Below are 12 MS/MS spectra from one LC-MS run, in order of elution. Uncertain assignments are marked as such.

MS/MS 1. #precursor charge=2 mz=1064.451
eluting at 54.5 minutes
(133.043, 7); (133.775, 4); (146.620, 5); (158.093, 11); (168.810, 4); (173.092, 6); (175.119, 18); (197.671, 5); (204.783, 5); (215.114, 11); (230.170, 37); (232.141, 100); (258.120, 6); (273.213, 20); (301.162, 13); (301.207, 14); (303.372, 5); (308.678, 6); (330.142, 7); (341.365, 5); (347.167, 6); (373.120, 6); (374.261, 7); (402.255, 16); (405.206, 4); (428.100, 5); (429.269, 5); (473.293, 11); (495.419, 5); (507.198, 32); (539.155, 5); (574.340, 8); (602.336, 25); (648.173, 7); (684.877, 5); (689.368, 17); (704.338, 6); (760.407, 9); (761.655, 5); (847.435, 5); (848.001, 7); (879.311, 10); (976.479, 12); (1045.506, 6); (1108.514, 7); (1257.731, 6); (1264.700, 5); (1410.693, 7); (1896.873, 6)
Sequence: [+229.1629]-ATAESASEC[+57.0215]LPC[+57.0215]DC[+57.0215]N[+0.9840]GR, 99%
Annotation: 232.14 -> y2, 230.17 -> whole tag, 507.20 -> y4, 602.34 -> b4, 273.21 -> a1, 175.12 -> y1, 689.37 -> b5, 402.26 -> b2, 301.21 -> b1, 976.48 -> b8, 215.11 -> y2-NH3, 158.09 -> y1-NH3, 473.29 -> b3, 879.31 -> y7, 760.41 -> b6, 574.34 -> a4, 374.26 -> a2, 648.17 -> internal PC[+57.0215]DC[+57.0215]N[+0.9840], 330.14 -> y3-NH3, 133.04 -> immonium C(cam), 373.12 -> internal PC[+57.0215]D, 347.17 -> y3, 173.09 -> internal TA, 847.44 -> b7

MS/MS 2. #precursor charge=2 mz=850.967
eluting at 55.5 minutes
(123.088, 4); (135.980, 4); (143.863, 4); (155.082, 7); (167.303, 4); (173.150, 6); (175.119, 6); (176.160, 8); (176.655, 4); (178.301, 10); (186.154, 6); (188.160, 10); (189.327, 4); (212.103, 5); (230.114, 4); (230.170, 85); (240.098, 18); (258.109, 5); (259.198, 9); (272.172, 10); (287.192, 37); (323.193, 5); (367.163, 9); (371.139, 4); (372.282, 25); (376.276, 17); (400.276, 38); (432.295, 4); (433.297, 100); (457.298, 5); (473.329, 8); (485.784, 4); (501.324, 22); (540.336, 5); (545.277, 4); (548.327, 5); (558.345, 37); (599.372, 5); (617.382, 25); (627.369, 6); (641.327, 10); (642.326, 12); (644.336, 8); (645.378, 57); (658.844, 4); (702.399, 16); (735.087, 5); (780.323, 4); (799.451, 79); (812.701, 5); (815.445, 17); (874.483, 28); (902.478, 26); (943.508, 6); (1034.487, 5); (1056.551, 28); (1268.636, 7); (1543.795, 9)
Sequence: [+229.1629]-GLTGSP[+15.9949]GSPGPDGK[+229.1629], 75% / anything else, 25%
Annotation: 433.30 -> y2, 230.17 -> whole tag, 799.45 -> y6, 645.38 -> b5, 400.28 -> b2, 287.19 -> b1, 558.35 -> b4, 1056.55 -> b10, 874.48 -> a8, 902.48 -> b8, 617.38 -> a5, 372.28 -> a2, 501.32 -> b3, 240.10 -> internal GSP[+15.9949]-H2O, 815.45 -> b7, 376.28 -> y1, 702.40 -> y5, 642.33 -> y12-H2O²⁺, 259.20 -> a1, 367.16 -> internal PGPD, 473.33 -> a3, 1268.64 -> b12, 155.08 -> internal PG, 943.51 -> y8, 627.37 -> b5-H2O, 548.33 -> y3, 258.11 -> internal GSP[+15.9949], 540.34 -> b4-H2O

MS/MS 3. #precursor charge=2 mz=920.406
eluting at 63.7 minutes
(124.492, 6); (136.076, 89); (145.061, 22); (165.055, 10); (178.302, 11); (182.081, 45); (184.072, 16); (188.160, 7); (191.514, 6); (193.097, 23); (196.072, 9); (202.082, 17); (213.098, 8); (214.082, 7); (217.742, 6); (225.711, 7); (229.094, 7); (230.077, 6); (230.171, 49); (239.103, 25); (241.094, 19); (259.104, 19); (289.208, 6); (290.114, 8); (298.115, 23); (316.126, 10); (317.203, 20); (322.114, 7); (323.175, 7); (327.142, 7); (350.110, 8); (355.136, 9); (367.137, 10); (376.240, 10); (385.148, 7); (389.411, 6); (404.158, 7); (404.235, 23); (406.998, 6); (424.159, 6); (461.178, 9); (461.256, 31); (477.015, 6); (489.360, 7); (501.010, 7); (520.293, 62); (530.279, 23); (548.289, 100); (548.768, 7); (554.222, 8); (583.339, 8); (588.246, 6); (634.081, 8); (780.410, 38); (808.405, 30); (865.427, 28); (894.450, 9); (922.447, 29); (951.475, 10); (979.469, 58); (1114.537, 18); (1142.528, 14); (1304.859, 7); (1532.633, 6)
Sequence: [+229.1629]-SSGSPYGGGYGSGGGSGGY, 99%
Annotation: 548.29 -> b4, 136.08 -> immonium Y, 520.29 -> a4, 979.47 -> b9, 230.17 -> whole tag, 182.08 -> y1, 780.41 -> a6, 461.26 -> b3, 808.41 -> b6, 922.45 -> b8, 865.43 -> b7, 239.10 -> y2, 404.24 -> b2, 530.28 -> b4-H2O, 145.06 -> internal SG, 317.20 -> b1, 259.10 -> internal GSGG, 1114.54 -> a10, 202.08 -> internal GSG, 184.07 -> internal GSG-H2O, 1142.53 -> b10, 376.24 -> a2, 951.48 -> a9, 894.45 -> a8, 554.22 -> y7, 289.21 -> a1

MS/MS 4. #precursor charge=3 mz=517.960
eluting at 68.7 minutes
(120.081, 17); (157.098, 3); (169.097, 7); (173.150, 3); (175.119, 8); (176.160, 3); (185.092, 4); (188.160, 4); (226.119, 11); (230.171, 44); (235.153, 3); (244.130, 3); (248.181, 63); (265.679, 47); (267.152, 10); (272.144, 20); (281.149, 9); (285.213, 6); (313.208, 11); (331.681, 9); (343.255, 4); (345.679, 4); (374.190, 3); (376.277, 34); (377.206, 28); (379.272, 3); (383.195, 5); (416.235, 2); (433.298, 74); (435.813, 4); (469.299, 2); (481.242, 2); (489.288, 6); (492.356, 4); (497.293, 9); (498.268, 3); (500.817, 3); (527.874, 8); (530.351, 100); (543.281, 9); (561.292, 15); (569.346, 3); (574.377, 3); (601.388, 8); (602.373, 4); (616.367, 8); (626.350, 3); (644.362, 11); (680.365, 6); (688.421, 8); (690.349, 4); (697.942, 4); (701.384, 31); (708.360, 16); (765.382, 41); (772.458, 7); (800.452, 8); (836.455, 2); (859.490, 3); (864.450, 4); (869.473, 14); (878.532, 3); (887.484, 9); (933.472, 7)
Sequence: [+229.1629]-M[+15.9949]PSFGVSAPGK[+229.1629], 99%
Annotation: 530.35 -> y3, 433.30 -> y2, 265.68 -> y3²⁺, 230.17 -> whole tag, 765.38 -> b5, 376.28 -> y1, 701.38 -> b5-CH4SO, 377.21 -> b1, 120.08 -> immonium F, 708.36 -> b4, 561.29 -> b3, 226.12 -> internal APG, 644.36 -> b4-CH4SO, 543.28 -> b3-H2O, 497.29 -> b3-CH4SO, 887.48 -> b7-CH4SO, 688.42 -> y5, 800.45 -> b6-CH4SO, 601.39 -> y4, 933.47 -> b7-H2O, 169.10 -> internal AP, 680.37 -> a4, 185.09 -> internal PS, 864.45 -> b6, 690.35 -> b4-H2O, 157.10 -> internal GV, 244.13 -> internal GVS, 836.46 -> a6

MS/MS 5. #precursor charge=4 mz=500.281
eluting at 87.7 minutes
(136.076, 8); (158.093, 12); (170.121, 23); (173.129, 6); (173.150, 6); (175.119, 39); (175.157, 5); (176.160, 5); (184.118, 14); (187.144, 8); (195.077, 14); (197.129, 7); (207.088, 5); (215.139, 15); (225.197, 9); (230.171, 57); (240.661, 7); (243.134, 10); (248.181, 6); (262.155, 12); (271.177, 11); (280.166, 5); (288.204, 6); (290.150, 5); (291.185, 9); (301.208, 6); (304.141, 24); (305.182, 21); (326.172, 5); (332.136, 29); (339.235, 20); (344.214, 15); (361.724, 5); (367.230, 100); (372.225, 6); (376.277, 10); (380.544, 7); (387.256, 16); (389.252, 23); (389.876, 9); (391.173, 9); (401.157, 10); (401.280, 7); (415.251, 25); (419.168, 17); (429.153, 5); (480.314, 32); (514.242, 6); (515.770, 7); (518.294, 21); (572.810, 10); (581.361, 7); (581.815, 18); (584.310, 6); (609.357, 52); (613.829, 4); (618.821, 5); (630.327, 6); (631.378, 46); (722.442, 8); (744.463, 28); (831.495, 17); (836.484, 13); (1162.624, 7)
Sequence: [+229.1629]-HLEINPD[-18.0106]HSIIETLR, 85% / anything else, 15%
Annotation: 367.23 -> b1, 230.17 -> whole tag, 609.36 -> b3, 631.38 -> y5, 175.12 -> y1, 480.31 -> b2, 332.14 -> internal PD[-18.0106]H, 744.46 -> y6, 389.25 -> y3, 305.18 -> b3²⁺, 518.29 -> y4, 339.24 -> a1, 581.82 -> y10²⁺, 831.50 -> y7, 419.17 -> internal PD[-18.0106]HS, 215.14 -> internal TL, 195.08 -> internal PD[-18.0106], 184.12 -> b1²⁺, 836.48 -> b5, 158.09 -> y1-NH3, 271.18 -> y2-NH3, 572.81 -> y10-H2O²⁺, 243.13 -> internal LE, 389.88 -> b8³⁺, 187.14 -> internal TL-CO, 722.44 -> b4, 1162.62 -> y10, 197.13 -> internal TL-H2O, 240.66 -> b2²⁺, 581.36 -> a3, 584.31 -> b8²⁺, 630.33 -> y11-NH3²⁺, 372.23 -> y3-NH3, 288.20 -> y2, 361.72 -> b4²⁺, 618.82 -> b9-H2O²⁺

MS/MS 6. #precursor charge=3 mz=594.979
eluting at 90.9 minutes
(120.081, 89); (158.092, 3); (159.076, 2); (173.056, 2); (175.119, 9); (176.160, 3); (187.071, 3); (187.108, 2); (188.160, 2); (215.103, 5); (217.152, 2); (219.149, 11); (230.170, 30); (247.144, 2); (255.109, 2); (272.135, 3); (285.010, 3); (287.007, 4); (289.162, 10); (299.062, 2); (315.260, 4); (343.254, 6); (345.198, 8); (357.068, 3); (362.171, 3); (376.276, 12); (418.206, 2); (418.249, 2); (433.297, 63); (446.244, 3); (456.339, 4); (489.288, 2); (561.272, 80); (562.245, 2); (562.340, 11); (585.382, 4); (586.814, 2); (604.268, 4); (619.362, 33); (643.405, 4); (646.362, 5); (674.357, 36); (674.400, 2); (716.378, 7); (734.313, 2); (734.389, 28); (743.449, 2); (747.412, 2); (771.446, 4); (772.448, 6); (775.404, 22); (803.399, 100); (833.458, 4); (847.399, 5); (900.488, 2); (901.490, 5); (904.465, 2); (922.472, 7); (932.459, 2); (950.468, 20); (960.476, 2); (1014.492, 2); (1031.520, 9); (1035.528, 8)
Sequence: [+229.1629]-DTDLEFVDGEGK[+229.1629], 99%
Annotation: 803.40 -> b5, 120.08 -> immonium F, 561.27 -> b3, 433.30 -> y2, 674.36 -> b4, 619.36 -> y4, 230.17 -> whole tag, 734.39 -> y5, 775.40 -> a5, 950.47 -> b6, 376.28 -> y1, 562.34 -> y3, 219.15 -> internal FV-CO, 1031.52 -> b7-H2O, 345.20 -> b1, 922.47 -> a6, 716.38 -> y5-H2O, 215.10 -> internal VD, 646.36 -> a4, 833.46 -> y6, 187.07 -> internal GE, 446.24 -> b2, 362.17 -> internal FVD, 217.15 -> y2²⁺, 173.06 -> internal DG, 187.11 -> internal VD-CO, 418.25 -> a2, 159.08 -> internal GE-CO, 247.14 -> internal FV, 932.46 -> b6-H2O

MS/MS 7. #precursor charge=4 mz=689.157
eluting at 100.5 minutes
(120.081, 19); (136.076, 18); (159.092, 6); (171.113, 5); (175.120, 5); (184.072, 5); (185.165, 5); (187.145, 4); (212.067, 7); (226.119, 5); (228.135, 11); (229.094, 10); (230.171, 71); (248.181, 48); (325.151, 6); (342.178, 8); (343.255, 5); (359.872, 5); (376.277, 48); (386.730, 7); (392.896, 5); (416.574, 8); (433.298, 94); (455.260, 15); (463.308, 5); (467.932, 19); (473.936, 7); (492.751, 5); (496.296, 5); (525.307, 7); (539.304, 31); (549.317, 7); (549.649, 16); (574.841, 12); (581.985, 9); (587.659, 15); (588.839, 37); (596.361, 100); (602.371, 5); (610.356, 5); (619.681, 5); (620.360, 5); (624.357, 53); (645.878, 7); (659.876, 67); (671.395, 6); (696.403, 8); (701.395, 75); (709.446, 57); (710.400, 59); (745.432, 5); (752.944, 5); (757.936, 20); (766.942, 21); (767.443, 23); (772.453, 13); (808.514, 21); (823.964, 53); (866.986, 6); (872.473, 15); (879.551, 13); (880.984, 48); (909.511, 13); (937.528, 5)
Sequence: [+229.1629]-TLGRDHPAVAATLNNLAVLYGK[+229.1629] picked at isotope +1, 99%
Annotation: 596.36 -> y3, 433.30 -> y2, 701.40 -> b12-H2O²⁺, 230.17 -> whole tag, 659.88 -> b11²⁺, 710.40 -> b12²⁺, 709.45 -> y4, 624.36 -> b10²⁺, 823.96 -> b14²⁺, 376.28 -> y1, 880.98 -> b15²⁺, 588.84 -> b9²⁺, 539.30 -> b8²⁺, 767.44 -> b13²⁺+i, 766.94 -> b13²⁺, 808.51 -> y5, 757.94 -> b13-H2O²⁺, 136.08 -> immonium Y, 549.65 -> b14³⁺, 587.66 -> b15³⁺, 872.47 -> b15-NH3²⁺, 455.26 -> b6²⁺, 909.51 -> b6, 772.45 -> b5, 879.55 -> y6, 228.14 -> internal LN, 229.09 -> internal NN, 416.57 -> b10³⁺, 342.18 -> internal LNN, 386.73 -> b5²⁺, 473.94 -> b12³⁺, 392.90 -> b9³⁺, 359.87 -> b8³⁺, 937.53 -> b16²⁺, 171.11 -> internal LG

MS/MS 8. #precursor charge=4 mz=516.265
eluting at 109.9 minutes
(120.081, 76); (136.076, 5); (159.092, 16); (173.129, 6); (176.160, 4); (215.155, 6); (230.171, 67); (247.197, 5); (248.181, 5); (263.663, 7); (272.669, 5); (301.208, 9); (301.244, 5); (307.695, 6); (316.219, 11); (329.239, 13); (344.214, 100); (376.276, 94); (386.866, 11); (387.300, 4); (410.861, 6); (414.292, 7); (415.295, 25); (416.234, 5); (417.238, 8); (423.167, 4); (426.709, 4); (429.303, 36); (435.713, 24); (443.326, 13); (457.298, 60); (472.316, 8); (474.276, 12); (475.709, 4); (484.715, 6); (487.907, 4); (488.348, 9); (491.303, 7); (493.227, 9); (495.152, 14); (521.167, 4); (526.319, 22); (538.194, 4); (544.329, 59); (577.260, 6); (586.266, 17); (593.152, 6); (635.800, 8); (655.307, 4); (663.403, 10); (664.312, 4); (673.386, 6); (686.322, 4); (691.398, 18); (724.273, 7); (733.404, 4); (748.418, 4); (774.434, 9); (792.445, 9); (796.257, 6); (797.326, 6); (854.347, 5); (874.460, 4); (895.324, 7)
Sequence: unassigned

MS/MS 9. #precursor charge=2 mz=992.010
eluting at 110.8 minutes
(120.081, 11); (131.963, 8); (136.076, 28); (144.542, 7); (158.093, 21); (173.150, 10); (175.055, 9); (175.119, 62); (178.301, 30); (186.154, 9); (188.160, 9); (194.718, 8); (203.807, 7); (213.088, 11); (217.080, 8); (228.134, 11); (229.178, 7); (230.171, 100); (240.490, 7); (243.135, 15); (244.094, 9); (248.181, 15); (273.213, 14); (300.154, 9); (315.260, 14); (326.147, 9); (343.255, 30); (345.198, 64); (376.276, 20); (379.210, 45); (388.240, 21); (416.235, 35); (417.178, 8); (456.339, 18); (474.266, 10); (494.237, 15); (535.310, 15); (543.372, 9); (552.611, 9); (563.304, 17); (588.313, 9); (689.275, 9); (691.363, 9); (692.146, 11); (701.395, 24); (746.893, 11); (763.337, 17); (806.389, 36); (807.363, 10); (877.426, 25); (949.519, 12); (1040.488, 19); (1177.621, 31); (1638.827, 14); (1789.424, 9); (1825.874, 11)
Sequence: [+229.1629]-DAFQN[+0.9840]AYLELGGLGER, 99%
Annotation: 230.17 -> whole tag, 345.20 -> b1, 175.12 -> y1, 806.39 -> b5, 416.24 -> b2, 1177.62 -> y11, 136.08 -> immonium Y, 877.43 -> b6, 701.40 -> y7, 388.24 -> a2, 158.09 -> y1-NH3, 1040.49 -> b7, 563.30 -> b3, 243.14 -> internal LE, 535.31 -> a3, 1638.83 -> y15, 120.08 -> immonium F, 228.13 -> internal LGG, 474.27 -> y4, 691.36 -> b4, 588.31 -> y6, 300.15 -> internal ELG, 244.09 -> internal QN[+0.9840]

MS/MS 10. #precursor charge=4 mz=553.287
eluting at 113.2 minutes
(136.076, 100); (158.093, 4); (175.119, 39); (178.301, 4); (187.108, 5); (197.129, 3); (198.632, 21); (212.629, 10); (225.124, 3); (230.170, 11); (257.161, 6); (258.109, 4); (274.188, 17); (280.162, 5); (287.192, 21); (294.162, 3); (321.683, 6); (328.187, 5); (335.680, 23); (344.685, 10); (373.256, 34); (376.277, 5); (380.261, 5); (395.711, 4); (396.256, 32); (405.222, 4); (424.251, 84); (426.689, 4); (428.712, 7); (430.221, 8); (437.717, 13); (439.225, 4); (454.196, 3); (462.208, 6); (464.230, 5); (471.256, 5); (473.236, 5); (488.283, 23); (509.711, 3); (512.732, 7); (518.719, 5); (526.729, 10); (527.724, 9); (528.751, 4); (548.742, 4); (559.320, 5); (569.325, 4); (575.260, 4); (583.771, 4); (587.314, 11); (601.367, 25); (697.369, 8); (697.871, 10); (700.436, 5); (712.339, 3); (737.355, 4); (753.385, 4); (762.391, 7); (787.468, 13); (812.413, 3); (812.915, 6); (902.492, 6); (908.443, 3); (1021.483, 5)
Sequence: [+229.1629]-GHYTEGAELVDSVLDVVR + a sodium ion in place of a proton (+21.982 Da) (site open), 90%
Annotation: 136.08 -> immonium Y, 424.25 -> b2, 175.12 -> y1, 373.26 -> y3, 396.26 -> a2, 601.37 -> y5, 488.28 -> y4, 335.68 -> b4-H2O²⁺, 287.19 -> b1, 274.19 -> y2, 787.47 -> y7, 437.72 -> b6²⁺, 230.17 -> whole tag, 587.31 -> b3, 697.87 -> y13²⁺+i, 344.69 -> b4²⁺, 212.63 -> b2²⁺, 697.37 -> y13²⁺, 428.71 -> b6-H2O²⁺, 257.16 -> y2-NH3, 902.49 -> y8, 812.92 -> y15²⁺+i, 187.11 -> internal SV, 471.26 -> y4-NH3, 473.24 -> b7²⁺, 464.23 -> b7-H2O²⁺, 328.19 -> internal LVD, 700.44 -> y6, 559.32 -> a3, 753.39 -> y14-NH3²⁺, 548.74 -> b8²⁺, 158.09 -> y1-NH3, 258.11 -> internal EGA, 812.41 -> y15²⁺, 712.34 -> b11²⁺, 294.16 -> b3²⁺

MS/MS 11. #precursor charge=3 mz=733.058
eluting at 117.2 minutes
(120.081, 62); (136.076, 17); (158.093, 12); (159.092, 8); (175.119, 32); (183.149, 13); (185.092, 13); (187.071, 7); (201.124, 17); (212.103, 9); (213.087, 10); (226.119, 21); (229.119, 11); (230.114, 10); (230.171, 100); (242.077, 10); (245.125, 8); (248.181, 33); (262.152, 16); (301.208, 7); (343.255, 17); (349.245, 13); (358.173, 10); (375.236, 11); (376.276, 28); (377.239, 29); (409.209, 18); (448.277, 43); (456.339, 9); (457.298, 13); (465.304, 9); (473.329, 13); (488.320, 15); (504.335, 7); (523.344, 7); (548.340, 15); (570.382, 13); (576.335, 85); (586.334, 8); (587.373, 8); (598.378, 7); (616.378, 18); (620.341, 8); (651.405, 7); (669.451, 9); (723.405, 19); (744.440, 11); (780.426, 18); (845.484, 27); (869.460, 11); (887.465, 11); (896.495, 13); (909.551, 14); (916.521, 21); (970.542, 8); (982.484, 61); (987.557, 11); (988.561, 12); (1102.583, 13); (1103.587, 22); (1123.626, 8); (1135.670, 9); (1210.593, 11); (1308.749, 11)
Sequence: [+229.1629]-FAQFGSDLDAATQQLLSR, 99%
Annotation: 230.17 -> whole tag, 576.34 -> b3, 120.08 -> immonium F, 982.48 -> b7, 448.28 -> b2, 175.12 -> y1, 377.24 -> b1, 845.48 -> y7, 916.52 -> y8, 723.41 -> b4, 780.43 -> b5, 616.38 -> y5, 201.12 -> internal LS, 262.15 -> y2, 488.32 -> y4, 548.34 -> a3, 1102.58 -> y10, 349.25 -> a1, 158.09 -> y1-NH3, 988.56 -> y9+i, 1210.59 -> b9, 375.24 -> y3, 744.44 -> y6, 229.12 -> internal DL, 987.56 -> y9, 230.11 -> internal TQ, 358.17 -> internal TQQ, 212.10 -> internal TQ-H2O, 970.54 -> y9-NH3, 245.13 -> y2-NH3, 187.07 -> internal DA

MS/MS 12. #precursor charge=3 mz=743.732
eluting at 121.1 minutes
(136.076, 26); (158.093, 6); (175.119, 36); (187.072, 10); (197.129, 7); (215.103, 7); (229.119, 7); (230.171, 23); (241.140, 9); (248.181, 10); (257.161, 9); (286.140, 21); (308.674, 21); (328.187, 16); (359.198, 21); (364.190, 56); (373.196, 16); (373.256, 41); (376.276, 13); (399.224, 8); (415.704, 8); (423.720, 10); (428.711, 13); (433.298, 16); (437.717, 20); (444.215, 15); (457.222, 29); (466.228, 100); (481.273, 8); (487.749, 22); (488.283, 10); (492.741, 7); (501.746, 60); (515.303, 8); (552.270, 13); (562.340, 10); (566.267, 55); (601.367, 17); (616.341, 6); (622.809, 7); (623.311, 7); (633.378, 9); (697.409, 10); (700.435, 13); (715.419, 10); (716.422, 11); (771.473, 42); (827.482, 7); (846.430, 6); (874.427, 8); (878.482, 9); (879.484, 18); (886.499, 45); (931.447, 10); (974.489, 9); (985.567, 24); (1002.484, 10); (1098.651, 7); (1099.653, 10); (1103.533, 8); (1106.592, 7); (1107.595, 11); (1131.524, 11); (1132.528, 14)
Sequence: [+229.1629]-GH[+57.0215]YTEGAELVDAVLDVVR, 75% / anything else, 25%
Annotation: 466.23 -> b6²⁺, 501.75 -> b7²⁺, 364.19 -> b4-H2O²⁺, 566.27 -> b8²⁺, 886.50 -> y8, 771.47 -> y7, 373.26 -> y3, 175.12 -> y1, 457.22 -> b6-H2O²⁺, 136.08 -> immonium Y, 985.57 -> y9, 230.17 -> whole tag, 286.14 -> internal VDA, 437.72 -> b5²⁺, 601.37 -> y5, 373.20 -> b4²⁺, 328.19 -> internal LVD, 1132.53 -> b8+i, 700.44 -> y6, 428.71 -> b5-H2O²⁺, 1131.52 -> b8, 1002.48 -> b7, 187.07 -> internal EG, 488.28 -> y4, 931.45 -> b6, 241.14 -> b2²⁺, 257.16 -> y2-NH3, 974.49 -> a7, 874.43 -> b5, 481.27 -> b2, 1103.53 -> a8, 399.22 -> internal LVDA, 215.10 -> internal VD, 492.74 -> b7-H2O²⁺, 1098.65 -> y10, 623.31 -> b9²⁺+i, 229.12 -> internal LD, 622.81 -> b9²⁺, 158.09 -> y1-NH3, 846.43 -> a5, 616.34 -> a3

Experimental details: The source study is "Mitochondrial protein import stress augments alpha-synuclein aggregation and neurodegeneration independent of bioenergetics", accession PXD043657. In terms of species, the sample is from Mus musculus. Sample conditions: material: spinal cord, Triton X-100 insoluble fraction; extract: 0.5% Triton X-100 insoluble fraction. Digestion protease: trypsin. The mass spectrometer was Orbitrap Fusion Lumos.